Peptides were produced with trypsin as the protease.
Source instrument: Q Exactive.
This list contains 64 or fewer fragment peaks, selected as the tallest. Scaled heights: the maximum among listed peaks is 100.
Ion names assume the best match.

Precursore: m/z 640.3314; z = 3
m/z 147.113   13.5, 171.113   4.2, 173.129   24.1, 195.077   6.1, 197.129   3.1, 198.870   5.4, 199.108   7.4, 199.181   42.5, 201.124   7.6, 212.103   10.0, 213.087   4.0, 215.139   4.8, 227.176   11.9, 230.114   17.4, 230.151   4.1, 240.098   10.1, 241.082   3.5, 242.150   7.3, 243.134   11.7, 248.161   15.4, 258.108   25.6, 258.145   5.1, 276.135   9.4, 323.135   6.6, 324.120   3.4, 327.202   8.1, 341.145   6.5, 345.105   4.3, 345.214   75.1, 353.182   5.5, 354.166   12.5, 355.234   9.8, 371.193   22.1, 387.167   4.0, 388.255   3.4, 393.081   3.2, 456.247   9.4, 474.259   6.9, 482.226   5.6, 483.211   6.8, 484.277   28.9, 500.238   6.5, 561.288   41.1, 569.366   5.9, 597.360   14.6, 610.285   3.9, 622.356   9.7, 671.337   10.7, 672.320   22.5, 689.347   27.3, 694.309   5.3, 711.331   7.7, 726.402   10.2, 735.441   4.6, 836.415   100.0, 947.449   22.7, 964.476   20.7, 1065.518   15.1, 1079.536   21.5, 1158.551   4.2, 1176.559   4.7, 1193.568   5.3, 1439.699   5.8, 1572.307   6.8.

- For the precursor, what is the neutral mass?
  The m/z less the proton mass (1.00728), all multiplied by 3, is 1917.972 Da.

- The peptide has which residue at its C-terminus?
  K, lysine.

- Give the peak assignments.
  147.113 -> y1 +K | 248.161 -> y2 +T | 345.214 -> y3 +P | 474.259 -> y4 +E | 561.288 -> y5 +S | 689.347 -> y6 +Q | 836.415 -> y7 +F | 964.476 -> y8 +Q | 1065.518 -> y9 +T | 227.176 -> b2 +LI | 355.234 -> b3 +Q | 484.277 -> b4 +E | 597.360 -> b5 +L | 726.402 -> b6 +E | 230.151 -> y2-H2O | 327.202 -> y3-H2O | 456.247 -> y4-H2O | 671.337 -> y6-H2O | 672.320 -> y6-NH3 | 947.449 -> y8-NH3 | 1176.559 -> y10-NH3 | 199.181 -> a2 | 569.366 -> a5 | 171.113 -> internal-PT-CO | 199.108 -> internal-PT | 212.103 -> internal-QT-H2O | 215.139 -> internal-EL-CO | 230.114 -> internal-QT | 240.098 -> internal-QE-H2O | 242.150 -> internal-IQ | 243.134 -> internal-EL | 258.108 -> internal-QE | 276.135 -> internal-QF | 353.182 -> internal-IQE-H2O | 371.193 -> internal-IQE | 500.238 -> internal-QELE

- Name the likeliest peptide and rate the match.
  LIQELEQTQFQSEPTK
Posterior probability: 0.99
Likely co-fragmented peptide: TVDNDLSFIQK [z=2] - 201.124 -> b2 | 388.255 -> y3 | 622.356 -> y5 | 735.441 -> y6 | 1079.536 -> y9